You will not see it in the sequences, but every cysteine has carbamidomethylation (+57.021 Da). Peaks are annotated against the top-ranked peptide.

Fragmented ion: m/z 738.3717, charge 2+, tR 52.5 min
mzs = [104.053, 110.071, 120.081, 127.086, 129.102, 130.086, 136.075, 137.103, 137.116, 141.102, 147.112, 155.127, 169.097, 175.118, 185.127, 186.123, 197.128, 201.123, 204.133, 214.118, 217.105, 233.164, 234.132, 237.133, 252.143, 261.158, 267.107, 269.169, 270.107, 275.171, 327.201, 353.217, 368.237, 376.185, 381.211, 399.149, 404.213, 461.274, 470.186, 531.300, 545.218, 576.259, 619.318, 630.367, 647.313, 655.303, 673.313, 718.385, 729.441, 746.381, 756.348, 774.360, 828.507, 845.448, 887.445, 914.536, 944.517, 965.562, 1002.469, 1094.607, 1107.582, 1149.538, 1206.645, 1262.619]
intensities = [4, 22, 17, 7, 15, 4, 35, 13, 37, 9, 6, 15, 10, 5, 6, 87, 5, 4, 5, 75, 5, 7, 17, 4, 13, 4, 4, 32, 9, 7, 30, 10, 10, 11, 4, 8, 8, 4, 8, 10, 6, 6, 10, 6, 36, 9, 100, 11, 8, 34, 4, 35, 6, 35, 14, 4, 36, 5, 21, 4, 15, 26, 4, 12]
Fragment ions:
147.11	y1
204.13	y2
275.17	y3
404.21	y4
576.26	y6
673.31	y7
774.36	y8
887.45	y9
1002.47	y10
1149.54	y11
1262.62	y12
214.12	b2
327.20	b3
129.10	y1-H2O
130.09	y1-NH3
655.30	y7-H2O
756.35	y8-H2O
186.12	a2
233.16	int IF-CO
261.16	int IF
270.11	int PGD
376.19	int IFD
399.15	int PGDE
470.19	int PGDEA
120.08	imm F
Sequences that fit:
1. NVIFDITPGDEAGK [99%]
Mods: none
Calculated mass: 1474.7304 Da
Explained intensity: 51%
Bond coverage: 11 of 13
Protein's organism: Homo sapiens
Order not fixed by the main ion series: N1-V2, G9-D10

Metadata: The sample comes from Homo sapiens. Recorded for this sample: strain: HEK293; material: cells; extract: total proteome; method: SILAC labelling; fraction: 14. Digestion enzyme: trypsin. Tandem mass spectra were obtained by HCD.